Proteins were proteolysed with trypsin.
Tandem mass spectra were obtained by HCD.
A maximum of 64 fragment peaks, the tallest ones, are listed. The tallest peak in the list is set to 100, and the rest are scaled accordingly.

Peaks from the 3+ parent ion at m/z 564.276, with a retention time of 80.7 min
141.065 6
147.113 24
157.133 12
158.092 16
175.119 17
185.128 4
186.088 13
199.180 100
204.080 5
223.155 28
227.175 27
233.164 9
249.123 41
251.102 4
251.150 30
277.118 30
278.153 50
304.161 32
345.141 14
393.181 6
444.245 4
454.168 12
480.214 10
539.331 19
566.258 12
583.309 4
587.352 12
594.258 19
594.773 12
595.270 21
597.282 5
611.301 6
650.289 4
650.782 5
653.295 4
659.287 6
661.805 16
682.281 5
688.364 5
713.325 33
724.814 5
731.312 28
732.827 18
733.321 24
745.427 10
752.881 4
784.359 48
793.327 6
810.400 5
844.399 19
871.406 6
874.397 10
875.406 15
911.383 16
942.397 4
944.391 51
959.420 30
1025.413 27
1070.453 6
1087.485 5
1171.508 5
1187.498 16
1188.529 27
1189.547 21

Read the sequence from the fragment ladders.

Precursor m/z 564.276 at 3+ works out to 1689.806 Da neutral mass.

Reading the y ions from the C-terminus, with water plus a proton (19.018) as the start:
y1 147.113: +128.095 = K
y2 278.153: +131.040 = M
y3 393.181: +115.028 = D
y4 480.214: +87.033 = S
y5 594.258: +114.044 = N
y6 731.312: +137.054 = H
y7 844.399: +113.087 = L/I
y8 959.420: +115.021 = D
y9 1087.485: +128.065 = Q
y10 1188.529: +101.044 = T
Remainder from the last y ion to MH+: 502.28 = residues not identified by this step

Together the steps give [gap 502.28]TQDLHNSDMK, with each open stretch written as its mass. L is written for L/I.

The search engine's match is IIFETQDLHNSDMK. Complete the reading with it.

502.28: IIFE, 502.279 by calculation
The whole peptide comes to 1689.803 Da, against 1689.806 measured.

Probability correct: 0.99
Peaks accounted for: 147.113 y1 | 199.180 a2 | 227.175 b2 | 278.153 y2 | 345.141 TQD internal | 393.181 y3 | 454.168 HNSD internal | 480.214 y4 | 594.258 y5 | 594.773 y10++ | 650.289 y11-H2O++ | 650.782 y11-NH3++ | 659.287 y11++ | 731.312 y6 | 732.827 y12++ | 844.399 y7 | 942.397 y8-NH3 | 959.420 y8 | 1070.453 y9-NH3 | 1087.485 y9 | 1171.508 y10-NH3 | 1188.529 y10
Probably mixed in: NAC[+57.0215]AFFDER (2+, m/z 565.24): 175.119 y1 | 186.088 b2 | 304.161 y2 | 566.258 y4 | 713.325 y5 | 784.359 y6 | 944.391 y7